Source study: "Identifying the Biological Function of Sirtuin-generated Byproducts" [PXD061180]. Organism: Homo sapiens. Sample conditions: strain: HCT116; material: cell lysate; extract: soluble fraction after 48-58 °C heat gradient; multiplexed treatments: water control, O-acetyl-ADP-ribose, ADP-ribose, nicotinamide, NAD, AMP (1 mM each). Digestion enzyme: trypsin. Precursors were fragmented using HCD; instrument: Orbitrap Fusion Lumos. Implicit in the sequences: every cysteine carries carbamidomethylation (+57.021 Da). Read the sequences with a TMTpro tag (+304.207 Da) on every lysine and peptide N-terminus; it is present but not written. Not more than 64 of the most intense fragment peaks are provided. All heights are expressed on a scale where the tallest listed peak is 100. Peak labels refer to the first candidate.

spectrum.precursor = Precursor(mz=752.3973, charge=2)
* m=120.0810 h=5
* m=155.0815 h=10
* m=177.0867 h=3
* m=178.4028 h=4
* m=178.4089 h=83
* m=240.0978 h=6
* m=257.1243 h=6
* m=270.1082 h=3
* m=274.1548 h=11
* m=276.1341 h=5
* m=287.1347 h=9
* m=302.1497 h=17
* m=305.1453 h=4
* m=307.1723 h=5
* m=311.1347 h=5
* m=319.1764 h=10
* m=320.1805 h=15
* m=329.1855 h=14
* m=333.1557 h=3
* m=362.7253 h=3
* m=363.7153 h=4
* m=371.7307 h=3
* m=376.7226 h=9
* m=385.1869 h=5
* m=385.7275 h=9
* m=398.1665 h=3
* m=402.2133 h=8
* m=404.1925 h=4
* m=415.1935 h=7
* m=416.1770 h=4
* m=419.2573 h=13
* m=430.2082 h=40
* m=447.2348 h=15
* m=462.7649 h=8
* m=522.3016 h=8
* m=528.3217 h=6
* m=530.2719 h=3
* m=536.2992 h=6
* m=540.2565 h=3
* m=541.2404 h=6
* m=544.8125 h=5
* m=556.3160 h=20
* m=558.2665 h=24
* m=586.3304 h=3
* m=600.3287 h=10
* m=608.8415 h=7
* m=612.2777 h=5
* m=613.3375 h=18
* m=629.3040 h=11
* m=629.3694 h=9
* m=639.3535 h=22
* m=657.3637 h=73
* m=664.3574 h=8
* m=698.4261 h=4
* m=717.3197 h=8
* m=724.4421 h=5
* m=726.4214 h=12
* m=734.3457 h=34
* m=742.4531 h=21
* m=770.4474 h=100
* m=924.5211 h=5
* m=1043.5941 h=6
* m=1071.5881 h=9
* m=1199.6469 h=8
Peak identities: 177.0867 (y2 +AS); 305.1453 (y3 +Q); 734.3457 (y7); 419.2573 (b1 +N); 556.3160 (b2 +H); 657.3637 (b3 +T); 770.4474 (b4 +I); 924.5211 (b6 +PG); 462.7649 (b6 2+); 1071.5881 (b7 +F); 536.2992 (b7 2+); 1199.6469 (b8 +Q); 600.3287 (b8 2+); 664.3574 (b9 2+ +Q); 287.1347 (y3-H2O); 415.1935 (y4-H2O); 416.1770 (y4-NH3); 717.3197 (y7-NH3); 639.3535 (b3-H2O); 528.3217 (a2); 629.3694 (a3); 742.4531 (a4); 1043.5941 (a7); 155.0815 (int PG); 257.1243 (int QQ); 276.1341 (int FQ); 302.1497 (int PGF); 333.1557 (int GFQ); 404.1925 (int FQQ); 430.2082 (int PGFQ); 558.2665 (int PGFQQ); 629.3040 (int PGFQQA); 120.0810 (immonium F)
Likeliest peptide: NHTIPGFQQAS (99%)
Mods: only the fixed ones
Formula: C60[13C]7H103N17[15N]2O20
Precursor error: -0.1 ppm
Protein match: Steroid receptor RNA activator 1 (SRA1, Q9HD15)
Protein positions: 214-224
Protein's organism: Homo sapiens
Neutral mass: 1502.780 Da